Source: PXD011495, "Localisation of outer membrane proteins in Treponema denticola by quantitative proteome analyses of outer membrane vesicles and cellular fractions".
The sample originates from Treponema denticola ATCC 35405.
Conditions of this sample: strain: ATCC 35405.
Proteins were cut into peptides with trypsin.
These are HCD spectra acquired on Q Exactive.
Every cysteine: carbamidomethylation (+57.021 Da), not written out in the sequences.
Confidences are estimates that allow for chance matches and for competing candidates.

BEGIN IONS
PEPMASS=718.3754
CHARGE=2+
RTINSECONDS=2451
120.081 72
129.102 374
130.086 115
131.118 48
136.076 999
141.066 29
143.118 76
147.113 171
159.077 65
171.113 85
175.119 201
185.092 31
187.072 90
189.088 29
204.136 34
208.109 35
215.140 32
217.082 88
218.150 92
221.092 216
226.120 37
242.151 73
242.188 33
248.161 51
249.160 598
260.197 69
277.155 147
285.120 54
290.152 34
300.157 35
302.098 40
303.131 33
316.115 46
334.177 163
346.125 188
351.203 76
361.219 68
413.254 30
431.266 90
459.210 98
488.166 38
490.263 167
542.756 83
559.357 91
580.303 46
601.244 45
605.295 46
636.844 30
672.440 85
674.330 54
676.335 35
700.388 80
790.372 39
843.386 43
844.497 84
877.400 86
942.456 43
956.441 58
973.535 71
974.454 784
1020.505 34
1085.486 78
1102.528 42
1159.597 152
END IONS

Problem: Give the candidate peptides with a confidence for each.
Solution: YLGEEGDIKNVAK
Match confidence: 0.99
Other candidates: n/a

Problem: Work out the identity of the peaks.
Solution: {"136.076": "Y immonium", "249.160": "a2", "129.102": "y1-H2O", "147.113": "y1", "334.177": "b3", "1159.597": "y11", "277.155": "b2", "130.086": "y1-NH3", "218.150": "y2", "559.357": "y5", "187.072": "internal GE", "431.266": "y4", "877.400": "b8", "171.113": "internal LG", "672.440": "y6", "844.497": "y8", "143.118": "internal LG-CO", "973.535": "y9", "159.077": "internal GE-CO", "580.303": "y11 2+", "316.115": "internal GEE", "302.098": "internal EGD", "300.157": "internal LGE", "242.188": "internal IK", "413.254": "y4-H2O", "636.844": "y12 2+"}
Likely interfering peptide: YGLQPSNADESVR (2+, m/z 718.34): y1 175.119, b2 221.092, y3 361.219, y4 490.263, y7 790.372, y9 974.454